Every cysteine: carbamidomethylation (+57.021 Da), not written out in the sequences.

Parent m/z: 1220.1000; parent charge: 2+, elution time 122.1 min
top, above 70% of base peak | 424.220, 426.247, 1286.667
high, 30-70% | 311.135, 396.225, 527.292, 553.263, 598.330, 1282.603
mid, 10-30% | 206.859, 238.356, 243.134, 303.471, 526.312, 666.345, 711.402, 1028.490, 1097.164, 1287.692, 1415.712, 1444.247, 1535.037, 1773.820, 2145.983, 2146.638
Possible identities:
1. [-17.0265]-QQAIELTQEEPYSDIIATPGPR (good)
Modifications: cyclisation to pyroglutamate on the N-terminus | Calculated monoisotopic mass: 2438.1965 Da | Matched intensity: 71% | Protein: Double-strand-break repair protein rad21 homolog (RAD21, O60216) | Protein's organism: Homo sapiens | Neutral mass: 2438.185 Da
Annotation:
y(4)	426.25
y(12)	1286.67
b(4)	424.22
b(5)	553.26
a(4)	396.23
y(5)	527.29
b(3)	311.14
y(6)	598.33
y(13)	1415.71
b(6)	666.35
internal IE	243.13
y(7)	711.40

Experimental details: Biological source: Homo sapiens. Experimental condition: material: erythroid cells differentiated from umbilical cord blood; fraction: SCX fraction 2; method: label-free, Q Exactive. Peptides were produced with trypsin as the protease. Fragmentation mode: HCD.